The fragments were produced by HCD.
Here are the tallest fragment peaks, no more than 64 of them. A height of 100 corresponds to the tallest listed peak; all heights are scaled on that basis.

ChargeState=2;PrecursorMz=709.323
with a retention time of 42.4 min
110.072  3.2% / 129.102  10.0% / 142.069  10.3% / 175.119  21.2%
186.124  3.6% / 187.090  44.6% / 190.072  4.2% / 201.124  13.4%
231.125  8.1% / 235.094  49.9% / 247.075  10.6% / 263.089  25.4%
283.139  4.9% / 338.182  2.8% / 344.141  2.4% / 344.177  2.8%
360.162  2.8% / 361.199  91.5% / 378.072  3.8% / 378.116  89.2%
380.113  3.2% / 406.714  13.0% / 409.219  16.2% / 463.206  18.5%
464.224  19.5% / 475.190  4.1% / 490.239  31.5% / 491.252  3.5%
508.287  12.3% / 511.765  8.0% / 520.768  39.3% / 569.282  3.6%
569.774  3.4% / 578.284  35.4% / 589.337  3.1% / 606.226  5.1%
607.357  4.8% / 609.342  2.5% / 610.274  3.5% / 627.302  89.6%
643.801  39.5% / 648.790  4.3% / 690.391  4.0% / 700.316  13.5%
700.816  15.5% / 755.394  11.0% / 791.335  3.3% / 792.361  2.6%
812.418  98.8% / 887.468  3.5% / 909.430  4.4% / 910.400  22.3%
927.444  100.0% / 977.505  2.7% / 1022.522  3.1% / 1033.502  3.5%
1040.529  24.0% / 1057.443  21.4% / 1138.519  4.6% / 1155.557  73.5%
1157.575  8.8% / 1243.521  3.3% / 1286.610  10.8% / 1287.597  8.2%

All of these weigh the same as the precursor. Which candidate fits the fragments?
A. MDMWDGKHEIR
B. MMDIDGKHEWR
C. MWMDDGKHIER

Result: B, MMDIDGKHEWR. Matched b and y fragment ions: 8 for A, 21 for B and 4 for C.

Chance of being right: 0.99
Marked peaks: immonium H 110.072 | y1 175.119 | internal-GK 186.124 | a2 235.094 | internal-MD 247.075 | b2 263.089 | y2-NH3 344.177 | internal-MDI 360.162 | y2 361.199 | b3 378.116 | y6++ 406.714 | y7++ 464.224 | internal-MDID 475.190 | y3 490.239 | y8-H2O++ 511.765 | y8++ 520.768 | y9-H2O++ 569.282 | y9-NH3++ 569.774 | y9++ 578.284 | b5 606.226 | y4-NH3 610.274 | y4 627.302 | y10++ 643.801 | prec-H2O++ 700.316 | prec-NH3++ 700.816 | y5 755.394 | b7 791.335 | y6 812.418 | y7-H2O 909.430 | b8-H2O 910.400 | y7 927.444 | y8-H2O 1022.522 | y8 1040.529 | b9 1057.443 | y9-NH3 1138.519 | y9 1155.557 | b10 1243.521 | y10 1286.610